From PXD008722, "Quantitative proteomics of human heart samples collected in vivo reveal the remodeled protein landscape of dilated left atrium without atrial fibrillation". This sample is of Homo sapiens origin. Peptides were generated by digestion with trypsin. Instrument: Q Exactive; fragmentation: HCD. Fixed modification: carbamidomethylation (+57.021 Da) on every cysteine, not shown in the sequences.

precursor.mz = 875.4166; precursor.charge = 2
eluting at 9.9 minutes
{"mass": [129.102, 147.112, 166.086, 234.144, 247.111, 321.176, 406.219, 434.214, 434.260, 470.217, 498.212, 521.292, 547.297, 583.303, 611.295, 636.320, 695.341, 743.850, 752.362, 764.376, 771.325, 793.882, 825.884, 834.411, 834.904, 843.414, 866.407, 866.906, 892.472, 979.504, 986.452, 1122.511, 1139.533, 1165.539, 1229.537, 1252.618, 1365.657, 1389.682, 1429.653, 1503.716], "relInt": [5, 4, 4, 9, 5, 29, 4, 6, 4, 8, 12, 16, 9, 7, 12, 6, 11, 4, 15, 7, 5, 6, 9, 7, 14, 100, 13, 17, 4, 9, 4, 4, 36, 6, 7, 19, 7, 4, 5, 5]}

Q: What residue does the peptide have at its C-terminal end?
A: Lysine, i.e. K.

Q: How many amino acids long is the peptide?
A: The peptide has 15 residues.

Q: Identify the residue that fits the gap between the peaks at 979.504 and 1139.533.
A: The residue matching the gap of 160.029 is cysteine (C) with carbamidomethylation, residue mass 160.031.

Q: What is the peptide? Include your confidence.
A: VM[+15.9949]NHICSKQDSISSK
Assignment confidence: firm, 99%

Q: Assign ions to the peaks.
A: p-CH4SO++ 843.414, y10 1139.533, y3 321.176, y11 1252.618, p-NH3++ 866.906, y5 521.292, y13++ 752.362, p-H2O++ 866.407, b4 498.212, b5 611.295, y12++ 695.341, y2 234.144, y9 979.504, b5-CH4SO 547.297, y14++ 825.884, a4 470.217, b10 1229.537, a5 583.303, y7 764.376, b12-CH4SO 1365.657, b10-CH4SO 1165.539, y14-CH4SO++ 793.882, y6 636.320, b4-CH4SO 434.214, b12 1429.653, b6 771.325, y13 1503.716, y1-H2O 129.102, b2 247.111, y12 1389.682, y1 147.112, y4 434.260, y8 892.472, b8 986.452, y13-NH3++ 743.850, y10-NH3 1122.511

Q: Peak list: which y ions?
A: y1, y2, y3, y4, y5, y6, y7, y8, y9, y10, y11, y12, y13 and y14.

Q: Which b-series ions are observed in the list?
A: b2, b4, b5, b6, b8, b10 and b12.

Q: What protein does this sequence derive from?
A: Afamin (AFM, P43652), residues 284 to 298.

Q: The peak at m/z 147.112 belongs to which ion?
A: That peak, m/z 147.112, is y1: the last residue (K), charge 1+.